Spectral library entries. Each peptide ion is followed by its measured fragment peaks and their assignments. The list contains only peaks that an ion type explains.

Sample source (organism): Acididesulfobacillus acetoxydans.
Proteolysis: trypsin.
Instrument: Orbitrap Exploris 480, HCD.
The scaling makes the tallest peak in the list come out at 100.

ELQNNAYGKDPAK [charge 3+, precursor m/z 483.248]
101.071	46	Q immonium
102.056	12	a1
129.103	85	y1-H2O
130.087	19	y1-NH3
136.077	20	Y immonium
147.113	35	y1
215.140	50	a2
218.151	12	y2
225.124	24	b2-H2O
300.132	12	int. NNA
315.204	100	y3
430.232	17	y4
539.270	29	y10²⁺
594.298	9	y11-H2O²⁺
594.792	40	y11-NH3²⁺
603.306	10	y11²⁺
615.350	39	y6
778.414	33	y7
849.451	22	y8
Probability: 99%

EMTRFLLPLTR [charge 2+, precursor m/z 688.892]
120.082	48	F immonium
175.120	100	y1
259.145	19	y2-NH3
469.282	30	y4-NH3
486.308	53	y4
599.387	26	y5
624.367	49	y10²⁺
679.886	91	parent-H2O²⁺
859.553	33	y7
891.482	53	b7
971.509	27	b8-NH3
1101.630	20	b9
Probability: 99%

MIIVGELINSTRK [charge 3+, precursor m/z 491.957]
102.056	6	E immonium
104.053	24	M immonium
129.103	22	y1-H2O
185.166	30	int. IV-CO
187.073	5	int. GE
199.182	12	int. II-CO
213.161	12	int. IV
217.138	100	a2
227.178	7	int. II
228.136	6	int. IN
245.133	30	b2
286.144	6	int. VGE
300.158	9	int. GEL
358.219	6	b3
399.224	10	int. IVGE
404.263	5	y3
413.240	4	int. GELI
416.257	4	y7²⁺
509.291	27	y9²⁺
558.825	35	y10²⁺
588.317	8	y5-NH3
605.339	43	y5
615.369	32	y11²⁺
671.909	6	y12²⁺
701.396	4	y6-NH3
718.423	30	y6
1000.553	5	y9-NH3
1017.575	53	y9
1116.650	11	y10
Probability: 98%